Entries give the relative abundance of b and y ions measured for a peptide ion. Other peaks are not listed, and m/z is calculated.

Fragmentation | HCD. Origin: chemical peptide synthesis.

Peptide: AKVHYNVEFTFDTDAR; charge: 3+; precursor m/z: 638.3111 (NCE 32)
175.1190 12 y1
200.1394 7 b2
246.1561 100 y2
299.2078 3 b3
357.1901 14 b6^2+
361.1830 8 y3
362.6667 3 y6^2+
406.7243 13 b7^2+
413.1905 4 y7^2+
436.2667 12 b4
462.2307 56 y4
471.2456 18 b8^2+
486.7247 3 y8^2+
544.7798 9 b9^2+
577.2576 82 y5
595.3036 6 b10^2+
599.3300 7 b5
713.3729 14 b6
724.3260 95 y6
812.4413 19 b7
825.3737 70 y7
834.3887 1 b14^2+
941.4839 28 b8
972.4421 49 y8
1088.5524 11 b9
1101.4847 10 y9
1189.6000 4 b10
1200.5531 1 y10
1314.5961 1 y11

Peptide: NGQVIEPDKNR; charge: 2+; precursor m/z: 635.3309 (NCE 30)
172.0717 6 b2
175.1190 4 y1
289.1619 4 y2
300.1302 76 b3
315.1719 1 y5^2+
399.1987 38 b4
417.2568 20 y3
436.2352 4 y7^2+
485.7694 11 y8^2+
512.2827 6 b5
549.7988 8 y9^2+
578.3094 14 y10^2+
629.3365 84 y5
641.3253 6 b6
758.3792 55 y6
871.4632 100 y7
970.5316 56 y8
1098.5902 2 y9

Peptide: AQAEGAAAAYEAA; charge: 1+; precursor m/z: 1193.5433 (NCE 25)
200.1030 8 b2
271.1401 11 b3
400.1827 23 b4
457.2041 7 b5
524.2351 12 y5
528.2413 30 b6
595.2722 8 y6
599.2784 58 b7
666.3093 9 y7
670.3155 90 b8
737.3464 3 y8
741.3526 100 b9
794.3679 7 y9
904.4159 52 b10
923.4105 8 y10
994.4476 6 y11
1033.4585 58 b11
1104.4956 31 b12

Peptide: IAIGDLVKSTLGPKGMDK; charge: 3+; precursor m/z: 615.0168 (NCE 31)
147.1128 20 y1
185.1284 77 b2
262.1397 5 y2
298.2125 5 b3
338.1783 3 y6^2+
355.2340 2 b4
366.6891 4 y7^2+
393.1802 2 y3
423.2311 1 y8^2+
450.2017 10 y4
470.2609 6 b5
473.7549 1 y9^2+
517.2710 5 y10^2+
581.3184 20 y11^2+
583.3450 2 b6
630.8527 14 y12^2+
675.3494 9 y6
682.4134 1 b7
687.3947 17 y13^2+
732.3709 20 y7
744.9081 14 y14^2+
773.4189 100 y15^2+
829.9609 96 y16^2+
845.4550 7 y8
848.9688 4 b17^2+
865.4795 60 y17^2+
946.5026 4 y9
998.5881 2 b10
1033.5347 15 y10
1161.6296 11 y11
1260.6980 3 y12

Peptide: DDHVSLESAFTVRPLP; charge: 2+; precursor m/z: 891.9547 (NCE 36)
116.0706 4 y1
368.1201 100 b3
467.1885 19 b4
482.3085 3 y4
554.2205 14 b5
581.3770 5 y5
829.4930 6 y7
900.5302 10 y8
987.5622 27 y9
1116.6047 19 y10
1229.6888 12 y11
1316.7208 42 y12
1415.7893 11 y13

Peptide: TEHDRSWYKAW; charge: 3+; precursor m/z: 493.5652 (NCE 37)
205.0972 100 y1
231.0975 19 b2
276.1343 42 y2
320.1459 3 b5^2+
363.6619 3 b6^2+
368.1565 9 b3
404.2292 15 y3
456.7016 8 b7^2+
483.1834 4 b4
498.7561 5 y7^2+
538.2332 7 b8^2+
556.2696 9 y8^2+
567.2925 8 y4
602.2807 7 b9^2+
624.7991 13 y9^2+
637.7993 8 b10^2+
639.2845 6 b5
726.3165 11 b6
912.3959 17 b7
996.5050 2 y7
1075.4592 13 b8
1111.5320 5 y8

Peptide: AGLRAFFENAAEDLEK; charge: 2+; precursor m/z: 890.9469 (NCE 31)
147.1128 54 y1
242.1499 3 b3
276.1554 40 y2
389.2395 37 y3
398.2510 13 b4
446.7374 4 b8^2+
469.2881 6 b5
503.7589 32 b9^2+
504.2664 50 y4
539.2775 43 b10^2+
574.7960 9 b11^2+
616.3566 12 b6
633.3090 14 y5
639.3173 5 b12^2+
696.8307 14 b13^2+
704.3461 13 y6
763.4250 18 b7
770.3755 5 y13^2+
775.3832 6 y7
817.8941 2 b15^2+
889.4261 9 y8
892.4676 33 b8
1006.5105 25 b9
1018.4688 5 y9
1077.5476 28 b10
1148.5847 22 b11
1165.5371 6 y10
1277.6273 29 b12
1312.6056 4 y11
1383.6427 5 y12
1392.6543 100 b13
1505.7383 17 b14
1634.7809 20 b15

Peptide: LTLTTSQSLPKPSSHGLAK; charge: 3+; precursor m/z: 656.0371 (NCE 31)
147.1128 20 y1
215.1390 53 b2
218.1499 15 y2
388.2554 10 y4
398.7192 3 y8^2+
511.2931 8 y10^2+
611.3511 9 y12^2+
612.3464 8 y6
675.3804 10 y13^2+
718.8964 35 y14^2+
769.4203 56 y15^2+
796.4312 36 y8
819.9441 100 y16^2+
876.4861 94 y17^2+
927.0100 28 y18^2+
1021.5789 63 y10
1134.6630 9 y11
1221.6949 10 y12

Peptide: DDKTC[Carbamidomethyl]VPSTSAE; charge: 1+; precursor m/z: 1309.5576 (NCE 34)
219.0975 6 y2
306.1296 3 y3
359.1561 23 b3
407.1772 9 y4
460.2038 21 b4
494.2093 3 y5
591.2620 100 y6
620.2344 38 b5
690.3304 12 y7
719.3029 70 b6
816.3557 5 b7

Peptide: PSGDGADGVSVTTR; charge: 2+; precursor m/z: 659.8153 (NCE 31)
175.1190 19 y1
185.0921 54 b2
242.1135 18 b3
276.1666 10 y2
357.1405 68 b4
377.2143 29 y3
414.1619 7 b5
476.2827 9 y4
485.1991 18 b6
563.3148 69 y5
567.7729 4 y12^2+
600.2260 34 b7
611.2889 12 y13^2+
657.2474 4 b8
662.3832 11 y6
719.4046 100 y7
756.3159 7 b9
834.4316 79 y8
905.4687 27 y9
962.4902 78 y10
1077.5171 21 y11
1134.5386 73 y12
1221.5706 85 y13

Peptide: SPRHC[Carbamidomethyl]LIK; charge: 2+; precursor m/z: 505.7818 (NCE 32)
147.1128 72 y1
260.1969 26 y2
319.6450 56 b5^2+
341.1932 6 b3
373.2809 6 y3
376.1870 100 b6^2+
432.7291 23 b7^2+
462.2658 8 y7^2+
478.2521 12 b4
533.3116 4 y4
638.2827 22 b5
670.3705 11 y5
751.3668 57 b6
864.4509 43 b7